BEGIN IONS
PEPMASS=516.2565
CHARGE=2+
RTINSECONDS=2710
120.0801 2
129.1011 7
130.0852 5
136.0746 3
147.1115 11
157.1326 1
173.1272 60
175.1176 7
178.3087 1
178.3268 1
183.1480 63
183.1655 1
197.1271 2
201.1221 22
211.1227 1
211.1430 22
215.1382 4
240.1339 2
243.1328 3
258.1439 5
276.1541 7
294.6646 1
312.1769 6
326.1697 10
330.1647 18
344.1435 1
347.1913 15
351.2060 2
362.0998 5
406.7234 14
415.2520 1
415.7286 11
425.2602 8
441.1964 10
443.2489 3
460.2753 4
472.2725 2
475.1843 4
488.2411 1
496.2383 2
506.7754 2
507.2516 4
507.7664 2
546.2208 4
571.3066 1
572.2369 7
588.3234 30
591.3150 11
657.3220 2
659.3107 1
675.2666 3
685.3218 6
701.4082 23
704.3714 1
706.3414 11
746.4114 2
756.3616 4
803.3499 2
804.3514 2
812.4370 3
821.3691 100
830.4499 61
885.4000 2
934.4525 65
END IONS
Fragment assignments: y1 (147.11) | y2 (276.15) | y3 (347.19) | y4 (460.28) | y5 (591.32) | y6 (706.34) | y7 (821.37) | y8 (934.45) | b2 (211.14) | b3 (326.17) | b4 (441.20) | b5 (572.24) | b6 (685.32) | b7 (756.36) | b8 (885.40) | y1-18 (129.10) | y1-17 (130.09) | y2-18 (258.14) | y3-17 (330.16) | y4-17 (443.25) | y7-18 (803.35) | a2 (183.15) | a6 (657.32) | p-18^2 (507.25) | LDD internal (344.14) | DDM internal (362.10) | LDDM internal (475.18) | y7-18 isotope (804.35)
Interpretation: PLDDMIAEK (near certain)
Modifications: none
Mass error: -2.0 ppm
Share of listed intensity explained: 58%
Bond coverage: 8 of 8
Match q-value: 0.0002
Precursor neutral mass: 1030.498 Da
Order taken from the database: none

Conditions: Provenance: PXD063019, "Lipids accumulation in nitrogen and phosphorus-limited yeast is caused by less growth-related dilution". Organisms in this study: Yarrowia lipolytica and Rhodotorula toruloides. Sample details: strain: IFO0880; material: cells; method: label-free data-dependent acquisition, Orbitrap Fusion Lumos. Cleaved with trypsin. Note that fragmentation was by HCD.